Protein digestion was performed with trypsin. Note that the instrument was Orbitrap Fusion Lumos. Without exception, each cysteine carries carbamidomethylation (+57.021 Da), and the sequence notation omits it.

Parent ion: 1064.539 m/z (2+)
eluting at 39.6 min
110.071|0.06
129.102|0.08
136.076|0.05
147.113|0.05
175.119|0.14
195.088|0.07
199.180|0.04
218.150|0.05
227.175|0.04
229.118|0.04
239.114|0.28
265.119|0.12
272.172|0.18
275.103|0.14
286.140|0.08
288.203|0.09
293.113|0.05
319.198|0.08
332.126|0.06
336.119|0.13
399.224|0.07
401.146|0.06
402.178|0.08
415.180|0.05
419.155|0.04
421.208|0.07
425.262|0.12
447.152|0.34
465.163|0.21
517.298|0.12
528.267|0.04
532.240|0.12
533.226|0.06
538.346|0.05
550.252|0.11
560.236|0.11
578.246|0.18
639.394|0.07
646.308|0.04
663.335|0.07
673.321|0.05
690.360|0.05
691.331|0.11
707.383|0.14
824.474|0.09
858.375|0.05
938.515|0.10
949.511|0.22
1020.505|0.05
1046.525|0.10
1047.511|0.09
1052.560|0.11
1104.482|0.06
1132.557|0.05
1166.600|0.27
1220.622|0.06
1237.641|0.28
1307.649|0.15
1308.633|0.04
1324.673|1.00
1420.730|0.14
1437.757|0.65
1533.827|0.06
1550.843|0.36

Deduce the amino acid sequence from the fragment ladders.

Precursor: m/z 1064.539; charge: 2+; neutral mass: 2127.063 Da.

The y series goes from the C-terminus, and its starting value is water plus a proton (19.018):
y1 175.119: +156.101 = R
y2 288.203: +113.084 = L/I
y3 425.262: +137.059 = H
y4 538.346: +113.084 = L/I
y5 639.394: +101.048 = T
y7 824.474: +185.080 = a mass that would fit A + N, or G + Q
y8 938.515: +114.041 = N
y9 1052.560: +114.045 = N
y10 1166.600: +114.040 = N
y11 1237.641: +71.041 = A
y12 1324.673: +87.032 = S
y13 1437.757: +113.084 = L/I
y14 1550.843: +113.086 = L/I
Between the last y ion and the whole peptide (MH+): 577.23 = a gap of unknown composition

b ladder (N-terminus first), start = proton (1.007):
b2 293.113: +292.106 = a mass that would fit E + Y
b4 465.163: +172.050 = a mass that would fit D + G
b5 578.246: +113.083 = L/I
b6 691.331: +113.085 = L/I

Reading, N- to C-terminus: <gap 292.106><gap 172.050>LLLSANNN<gap 185.080>TLHLR (unresolved stretches are given as masses). L = Leu or Ile.

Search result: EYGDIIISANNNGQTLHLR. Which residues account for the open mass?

Gap 292.106 -> EY (292.106)
Gap 172.050 -> GD (172.048)
Gap 185.080 -> GQ (185.080)
Whole peptide: calculated 2127.071 Da, measured 2127.063.

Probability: 99%
Peak labels:
ion	m/z
imm(H)	110.071
imm(Y)	136.076
y1	175.119
internal II-CO	199.180
internal II	227.175
internal DI	229.118
a2	265.119
b2-H2O	275.103
internal GDI	286.140
y2	288.203
b2	293.113
b3-H2O	332.126
internal YGD	336.119
internal GDII	399.224
y3	425.262
b4-H2O	447.152
b4	465.163
y4	538.346
a5	550.252
b5-H2O	560.236
b5	578.246
y5	639.394
a6	663.335
b6-H2O	673.321
b6	691.331
y7	824.474
y8	938.515
y9	1052.560
y10	1166.600
y11-NH3	1220.622
y11	1237.641
y12-NH3	1307.649
y12	1324.673
y13-NH3	1420.730
y13	1437.757
y14-NH3	1533.827
y14	1550.843